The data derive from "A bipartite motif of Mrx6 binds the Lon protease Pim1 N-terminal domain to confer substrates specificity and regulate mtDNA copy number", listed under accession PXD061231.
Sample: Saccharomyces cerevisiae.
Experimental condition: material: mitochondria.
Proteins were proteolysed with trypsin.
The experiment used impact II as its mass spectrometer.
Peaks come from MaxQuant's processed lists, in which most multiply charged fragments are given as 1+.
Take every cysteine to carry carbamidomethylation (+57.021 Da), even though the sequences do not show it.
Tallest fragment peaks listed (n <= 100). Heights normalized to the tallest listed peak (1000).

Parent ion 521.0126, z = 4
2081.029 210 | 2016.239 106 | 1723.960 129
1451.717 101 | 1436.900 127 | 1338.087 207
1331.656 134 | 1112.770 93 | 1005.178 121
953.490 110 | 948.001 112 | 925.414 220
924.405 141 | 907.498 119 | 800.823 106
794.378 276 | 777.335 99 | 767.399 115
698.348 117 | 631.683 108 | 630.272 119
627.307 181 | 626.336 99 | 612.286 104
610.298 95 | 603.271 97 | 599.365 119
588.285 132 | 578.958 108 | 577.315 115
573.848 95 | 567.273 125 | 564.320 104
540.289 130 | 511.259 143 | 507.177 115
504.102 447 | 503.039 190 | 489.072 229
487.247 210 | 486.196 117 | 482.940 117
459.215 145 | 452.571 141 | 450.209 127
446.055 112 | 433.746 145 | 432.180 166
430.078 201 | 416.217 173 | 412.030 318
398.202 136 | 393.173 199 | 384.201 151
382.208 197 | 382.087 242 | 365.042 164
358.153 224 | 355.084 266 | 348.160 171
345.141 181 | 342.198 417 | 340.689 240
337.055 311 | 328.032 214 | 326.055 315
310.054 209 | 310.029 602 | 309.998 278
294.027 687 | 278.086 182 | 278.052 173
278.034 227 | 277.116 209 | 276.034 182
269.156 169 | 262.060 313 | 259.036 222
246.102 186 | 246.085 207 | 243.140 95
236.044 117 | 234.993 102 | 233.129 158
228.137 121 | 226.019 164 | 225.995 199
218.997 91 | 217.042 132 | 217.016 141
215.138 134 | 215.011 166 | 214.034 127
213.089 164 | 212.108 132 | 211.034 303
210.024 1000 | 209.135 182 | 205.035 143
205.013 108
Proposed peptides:
1. NMLNKDIEVVMDDFGKGR	weak, 60%
2. anything else	weak, 40%
Observed mass: 2080.021 Da
Marked peaks:
y4^2	209.135
y5	564.320
y7	794.378
y8	925.414